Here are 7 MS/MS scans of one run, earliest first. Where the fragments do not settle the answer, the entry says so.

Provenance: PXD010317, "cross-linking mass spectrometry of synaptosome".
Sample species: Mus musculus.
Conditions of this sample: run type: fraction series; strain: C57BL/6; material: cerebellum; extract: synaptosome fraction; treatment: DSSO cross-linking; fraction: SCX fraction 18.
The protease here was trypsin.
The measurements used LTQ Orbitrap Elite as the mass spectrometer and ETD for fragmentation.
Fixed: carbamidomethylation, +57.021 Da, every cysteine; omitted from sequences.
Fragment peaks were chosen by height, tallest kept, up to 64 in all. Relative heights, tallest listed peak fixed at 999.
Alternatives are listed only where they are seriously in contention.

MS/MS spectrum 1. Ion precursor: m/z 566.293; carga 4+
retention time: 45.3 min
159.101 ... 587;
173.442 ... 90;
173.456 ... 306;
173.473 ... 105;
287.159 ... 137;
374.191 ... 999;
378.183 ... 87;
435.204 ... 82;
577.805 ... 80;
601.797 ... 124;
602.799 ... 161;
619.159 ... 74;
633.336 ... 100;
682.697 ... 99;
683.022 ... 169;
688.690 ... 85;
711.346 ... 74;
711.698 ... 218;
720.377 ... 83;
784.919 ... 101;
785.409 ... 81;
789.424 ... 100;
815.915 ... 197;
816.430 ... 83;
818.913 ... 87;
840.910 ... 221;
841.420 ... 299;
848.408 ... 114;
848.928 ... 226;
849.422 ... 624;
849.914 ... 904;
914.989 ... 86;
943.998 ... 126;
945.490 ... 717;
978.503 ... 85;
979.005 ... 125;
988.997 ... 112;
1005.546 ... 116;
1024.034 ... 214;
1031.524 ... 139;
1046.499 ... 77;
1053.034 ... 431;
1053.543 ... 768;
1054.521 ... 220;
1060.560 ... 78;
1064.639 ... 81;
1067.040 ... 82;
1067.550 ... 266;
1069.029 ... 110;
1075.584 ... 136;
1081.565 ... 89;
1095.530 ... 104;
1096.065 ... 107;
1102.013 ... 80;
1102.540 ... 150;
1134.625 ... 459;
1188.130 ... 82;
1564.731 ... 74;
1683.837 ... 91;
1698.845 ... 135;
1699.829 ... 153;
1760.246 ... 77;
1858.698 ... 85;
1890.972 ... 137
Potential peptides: no confident match
Precursor neutral mass: 2261.143 Da

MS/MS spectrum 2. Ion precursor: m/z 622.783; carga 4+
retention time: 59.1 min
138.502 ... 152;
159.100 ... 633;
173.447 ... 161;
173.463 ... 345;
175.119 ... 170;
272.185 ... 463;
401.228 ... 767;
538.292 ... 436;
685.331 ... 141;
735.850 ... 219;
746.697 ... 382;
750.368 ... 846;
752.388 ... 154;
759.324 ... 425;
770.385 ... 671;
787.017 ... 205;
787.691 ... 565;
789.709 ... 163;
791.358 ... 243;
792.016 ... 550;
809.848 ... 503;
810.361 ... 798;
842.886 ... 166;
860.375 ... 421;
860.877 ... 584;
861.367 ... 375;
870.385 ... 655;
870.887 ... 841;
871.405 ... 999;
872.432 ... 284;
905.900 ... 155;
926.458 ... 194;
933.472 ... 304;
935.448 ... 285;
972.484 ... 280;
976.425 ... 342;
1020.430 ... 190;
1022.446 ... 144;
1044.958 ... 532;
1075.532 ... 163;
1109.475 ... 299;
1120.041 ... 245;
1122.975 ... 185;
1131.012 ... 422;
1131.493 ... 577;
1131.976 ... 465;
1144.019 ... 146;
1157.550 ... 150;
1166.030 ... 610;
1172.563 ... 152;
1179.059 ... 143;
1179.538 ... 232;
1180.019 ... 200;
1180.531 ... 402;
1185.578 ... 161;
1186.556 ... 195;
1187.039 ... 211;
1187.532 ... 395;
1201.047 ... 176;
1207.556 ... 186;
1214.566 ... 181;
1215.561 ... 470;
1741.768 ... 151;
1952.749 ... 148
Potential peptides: not identified
Precursor neutral mass: 2487.103 Da

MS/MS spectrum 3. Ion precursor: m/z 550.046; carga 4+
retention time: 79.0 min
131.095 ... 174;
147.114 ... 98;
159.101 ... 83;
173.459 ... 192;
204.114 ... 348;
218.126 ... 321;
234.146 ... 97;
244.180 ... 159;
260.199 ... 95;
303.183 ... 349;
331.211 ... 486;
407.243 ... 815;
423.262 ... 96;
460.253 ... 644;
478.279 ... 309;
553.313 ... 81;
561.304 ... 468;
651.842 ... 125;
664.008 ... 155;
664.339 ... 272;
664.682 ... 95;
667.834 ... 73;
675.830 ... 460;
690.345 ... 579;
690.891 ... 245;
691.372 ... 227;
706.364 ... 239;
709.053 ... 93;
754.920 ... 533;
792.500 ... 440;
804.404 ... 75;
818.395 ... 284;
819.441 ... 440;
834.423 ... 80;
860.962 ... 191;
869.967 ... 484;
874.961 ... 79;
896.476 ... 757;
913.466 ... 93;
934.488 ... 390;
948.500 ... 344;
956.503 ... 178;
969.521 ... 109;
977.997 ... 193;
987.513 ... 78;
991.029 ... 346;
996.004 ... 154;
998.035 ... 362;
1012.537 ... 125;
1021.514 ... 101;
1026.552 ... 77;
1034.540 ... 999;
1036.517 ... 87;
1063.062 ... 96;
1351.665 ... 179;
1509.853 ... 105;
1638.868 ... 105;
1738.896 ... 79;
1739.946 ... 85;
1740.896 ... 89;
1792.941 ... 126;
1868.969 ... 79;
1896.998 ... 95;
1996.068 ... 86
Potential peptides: unassigned
Precursor neutral mass: 2196.155 Da

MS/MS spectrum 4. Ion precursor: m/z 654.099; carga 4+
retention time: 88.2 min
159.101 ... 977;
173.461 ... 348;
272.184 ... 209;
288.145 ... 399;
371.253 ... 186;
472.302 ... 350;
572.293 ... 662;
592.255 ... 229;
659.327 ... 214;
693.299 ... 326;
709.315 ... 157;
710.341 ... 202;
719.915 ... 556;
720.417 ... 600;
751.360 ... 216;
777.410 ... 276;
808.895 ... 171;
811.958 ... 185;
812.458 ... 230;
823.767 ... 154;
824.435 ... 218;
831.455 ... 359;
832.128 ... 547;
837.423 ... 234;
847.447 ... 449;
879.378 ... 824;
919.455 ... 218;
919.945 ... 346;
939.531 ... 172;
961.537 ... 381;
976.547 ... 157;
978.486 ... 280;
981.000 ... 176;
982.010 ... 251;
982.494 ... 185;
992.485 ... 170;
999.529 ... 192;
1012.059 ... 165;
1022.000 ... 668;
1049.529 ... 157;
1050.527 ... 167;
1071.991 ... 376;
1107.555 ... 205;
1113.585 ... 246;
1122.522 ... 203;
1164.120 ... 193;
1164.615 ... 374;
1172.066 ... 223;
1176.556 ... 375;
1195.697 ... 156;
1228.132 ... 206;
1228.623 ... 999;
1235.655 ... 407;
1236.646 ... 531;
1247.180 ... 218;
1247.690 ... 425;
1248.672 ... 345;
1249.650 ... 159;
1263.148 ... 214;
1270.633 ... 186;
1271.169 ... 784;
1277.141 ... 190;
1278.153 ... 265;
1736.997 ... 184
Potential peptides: no confident match
Precursor neutral mass: 2612.367 Da

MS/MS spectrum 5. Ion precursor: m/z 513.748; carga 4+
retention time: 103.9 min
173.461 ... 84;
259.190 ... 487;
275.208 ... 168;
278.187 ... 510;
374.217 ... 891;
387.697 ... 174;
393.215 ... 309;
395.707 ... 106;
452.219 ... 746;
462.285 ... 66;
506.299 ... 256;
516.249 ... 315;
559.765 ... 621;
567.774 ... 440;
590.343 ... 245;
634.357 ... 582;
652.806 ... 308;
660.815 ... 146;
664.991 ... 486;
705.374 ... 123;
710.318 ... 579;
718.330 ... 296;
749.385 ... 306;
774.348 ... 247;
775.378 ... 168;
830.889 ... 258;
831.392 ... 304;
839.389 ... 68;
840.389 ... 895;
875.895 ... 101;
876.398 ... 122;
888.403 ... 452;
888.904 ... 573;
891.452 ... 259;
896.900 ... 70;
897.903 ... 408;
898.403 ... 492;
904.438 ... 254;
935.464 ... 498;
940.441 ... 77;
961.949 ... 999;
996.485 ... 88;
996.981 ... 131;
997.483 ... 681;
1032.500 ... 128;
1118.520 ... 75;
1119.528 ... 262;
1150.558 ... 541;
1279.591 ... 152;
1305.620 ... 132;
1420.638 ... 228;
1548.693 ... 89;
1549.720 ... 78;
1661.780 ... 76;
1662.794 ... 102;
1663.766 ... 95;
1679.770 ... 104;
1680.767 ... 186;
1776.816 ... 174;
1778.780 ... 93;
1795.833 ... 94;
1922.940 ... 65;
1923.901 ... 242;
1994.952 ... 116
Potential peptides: not identified
Precursor neutral mass: 2050.963 Da

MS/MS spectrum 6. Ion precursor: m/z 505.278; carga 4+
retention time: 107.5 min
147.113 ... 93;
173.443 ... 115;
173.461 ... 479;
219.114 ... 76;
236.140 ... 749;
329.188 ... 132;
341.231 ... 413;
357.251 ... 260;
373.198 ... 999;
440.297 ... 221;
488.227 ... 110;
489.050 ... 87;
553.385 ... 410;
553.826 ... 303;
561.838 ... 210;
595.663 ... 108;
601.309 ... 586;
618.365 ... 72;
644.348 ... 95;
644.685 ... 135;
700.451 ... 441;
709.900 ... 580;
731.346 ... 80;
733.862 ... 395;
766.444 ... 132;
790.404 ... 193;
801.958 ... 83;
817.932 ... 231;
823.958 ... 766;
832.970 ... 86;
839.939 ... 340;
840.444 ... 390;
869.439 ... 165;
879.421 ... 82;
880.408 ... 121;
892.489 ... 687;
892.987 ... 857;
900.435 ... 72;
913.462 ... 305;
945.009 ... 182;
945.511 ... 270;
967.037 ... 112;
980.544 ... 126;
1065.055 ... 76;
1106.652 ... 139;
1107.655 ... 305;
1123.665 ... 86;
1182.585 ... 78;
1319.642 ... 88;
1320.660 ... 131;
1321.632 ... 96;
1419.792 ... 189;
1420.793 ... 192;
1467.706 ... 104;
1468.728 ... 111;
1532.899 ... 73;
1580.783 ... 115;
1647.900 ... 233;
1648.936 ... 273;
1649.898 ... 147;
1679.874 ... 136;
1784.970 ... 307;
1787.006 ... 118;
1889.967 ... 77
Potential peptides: unknown
Precursor neutral mass: 2017.083 Da

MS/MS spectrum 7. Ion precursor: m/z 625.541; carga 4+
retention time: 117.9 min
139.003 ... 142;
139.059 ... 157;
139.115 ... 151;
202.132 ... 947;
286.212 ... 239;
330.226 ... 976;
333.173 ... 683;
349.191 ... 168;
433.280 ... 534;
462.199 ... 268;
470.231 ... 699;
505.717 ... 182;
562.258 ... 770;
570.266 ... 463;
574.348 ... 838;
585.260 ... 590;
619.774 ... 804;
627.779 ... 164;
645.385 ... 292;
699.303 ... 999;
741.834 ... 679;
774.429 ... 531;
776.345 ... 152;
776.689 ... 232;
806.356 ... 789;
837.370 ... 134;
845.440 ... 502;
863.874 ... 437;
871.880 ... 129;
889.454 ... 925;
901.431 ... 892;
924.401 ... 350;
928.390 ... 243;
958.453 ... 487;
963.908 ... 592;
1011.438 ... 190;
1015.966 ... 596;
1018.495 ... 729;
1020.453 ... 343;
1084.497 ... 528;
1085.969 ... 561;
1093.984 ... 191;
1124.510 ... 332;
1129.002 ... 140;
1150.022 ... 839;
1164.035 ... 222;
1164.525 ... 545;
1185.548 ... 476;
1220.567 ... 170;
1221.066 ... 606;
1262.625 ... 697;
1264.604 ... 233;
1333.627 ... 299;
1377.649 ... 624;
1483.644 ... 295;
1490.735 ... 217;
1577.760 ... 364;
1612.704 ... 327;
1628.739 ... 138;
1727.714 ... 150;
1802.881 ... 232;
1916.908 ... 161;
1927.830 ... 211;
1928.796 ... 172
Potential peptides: unidentified
Precursor neutral mass: 2498.135 Da